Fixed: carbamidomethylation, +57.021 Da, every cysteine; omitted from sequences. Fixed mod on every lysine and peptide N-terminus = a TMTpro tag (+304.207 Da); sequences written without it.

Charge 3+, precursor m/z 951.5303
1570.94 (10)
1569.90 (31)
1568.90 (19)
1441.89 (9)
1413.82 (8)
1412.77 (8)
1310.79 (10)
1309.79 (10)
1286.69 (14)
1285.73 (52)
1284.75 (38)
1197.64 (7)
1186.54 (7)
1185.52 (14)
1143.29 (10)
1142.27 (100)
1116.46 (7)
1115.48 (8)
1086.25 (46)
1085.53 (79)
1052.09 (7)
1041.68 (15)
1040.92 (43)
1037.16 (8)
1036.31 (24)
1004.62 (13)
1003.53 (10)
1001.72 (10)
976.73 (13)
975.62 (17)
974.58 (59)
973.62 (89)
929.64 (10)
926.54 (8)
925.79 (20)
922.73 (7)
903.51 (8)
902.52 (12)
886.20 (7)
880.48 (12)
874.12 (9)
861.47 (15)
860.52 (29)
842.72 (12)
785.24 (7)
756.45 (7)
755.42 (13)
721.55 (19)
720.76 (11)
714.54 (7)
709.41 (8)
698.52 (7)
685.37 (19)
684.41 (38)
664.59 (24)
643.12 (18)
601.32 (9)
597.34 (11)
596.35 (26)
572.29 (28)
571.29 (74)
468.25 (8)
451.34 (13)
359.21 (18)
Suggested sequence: VDIEVLPQELQPALTFALPDPSR
Probability: 99%
PTMs: only the fixed ones
Elemental formula: C124[13C]7H211N29[15N]2O39
Theoretical neutral mass: 2851.5656 Da
Precursor mass error: +1.2 ppm
Species: Homo sapiens
Observed mass: 2851.569 Da
Stretches of unproven order: V1-V5, P7-E9, P12-L14, P19-D20, P21-R23
Marked peaks:
ion	m/z
b6+	973.62
b17++	1085.53
y5+	571.29
b6+ isotope	974.58
b16-H2O++	1040.92
y12+	1284.75
y6+	684.41
b5+	860.52
y5+ isotope	572.29
b9++	664.59
b14++	925.79
y6+ isotope	685.37
b11+	1568.90
y3+	359.21
y12++	643.12
b5+ isotope	861.47
y7+	755.42
y8+	902.52
b9-NH3+	1310.79
b9-H2O+	1309.79
y9+	1003.53
y13+ isotope	1413.82
y13+	1412.77
y8+ isotope	903.51
y7+ isotope	756.45
b11++	785.24

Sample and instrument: Biological source: Homo sapiens. The digest was prepared with trypsin. How were the spectra acquired? On Orbitrap Eclipse, using CID. Low-resolution MS/MS; allow 0.5 m/z on fragment masses.